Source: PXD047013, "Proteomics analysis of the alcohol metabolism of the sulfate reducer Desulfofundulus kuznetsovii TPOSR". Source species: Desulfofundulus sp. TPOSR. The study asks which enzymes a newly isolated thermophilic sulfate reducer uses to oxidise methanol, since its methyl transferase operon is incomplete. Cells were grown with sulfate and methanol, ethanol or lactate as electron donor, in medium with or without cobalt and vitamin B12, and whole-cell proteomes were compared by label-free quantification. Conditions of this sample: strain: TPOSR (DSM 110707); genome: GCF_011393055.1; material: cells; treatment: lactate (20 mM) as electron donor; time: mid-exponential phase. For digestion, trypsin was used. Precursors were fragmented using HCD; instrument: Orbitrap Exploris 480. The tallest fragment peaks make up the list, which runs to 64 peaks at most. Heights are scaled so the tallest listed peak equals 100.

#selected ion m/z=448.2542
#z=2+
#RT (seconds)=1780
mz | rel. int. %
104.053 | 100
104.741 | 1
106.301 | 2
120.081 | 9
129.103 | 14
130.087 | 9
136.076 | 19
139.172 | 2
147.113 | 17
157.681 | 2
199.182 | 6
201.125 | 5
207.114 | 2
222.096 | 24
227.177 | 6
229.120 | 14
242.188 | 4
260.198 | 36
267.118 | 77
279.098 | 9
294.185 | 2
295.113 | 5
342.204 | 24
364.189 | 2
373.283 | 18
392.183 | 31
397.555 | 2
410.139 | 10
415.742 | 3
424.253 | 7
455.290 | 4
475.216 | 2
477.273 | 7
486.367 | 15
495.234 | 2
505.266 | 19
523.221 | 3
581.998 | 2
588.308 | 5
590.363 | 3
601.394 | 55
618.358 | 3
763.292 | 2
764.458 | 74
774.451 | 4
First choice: MYDIILK (very high)
PTMs: none
Formula: C42H70N8O11S
Monoisotopic mass: 894.4885 Da
Precursor mass error: +6.0 ppm
Intensity explained: 87%
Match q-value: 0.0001
Fragment matches:
- imm M, 104.053
- y1-H2O, 129.103
- y1-NH3, 130.087
- imm Y, 136.076
- y1, 147.113
- II-CO internal, 199.182
- DI-CO internal, 201.125
- II internal, 227.177
- DI internal, 229.120
- y2-H2O, 242.188
- y2, 260.198
- a2, 267.118
- YD internal, 279.098
- b2, 295.113
- DII internal, 342.204
- y3, 373.283
- YDI internal, 392.183
- b3, 410.139
- DIIL internal, 455.290
- y4, 486.367
- YDII internal, 505.266
- b4, 523.221
- y5, 601.394
- y6, 764.458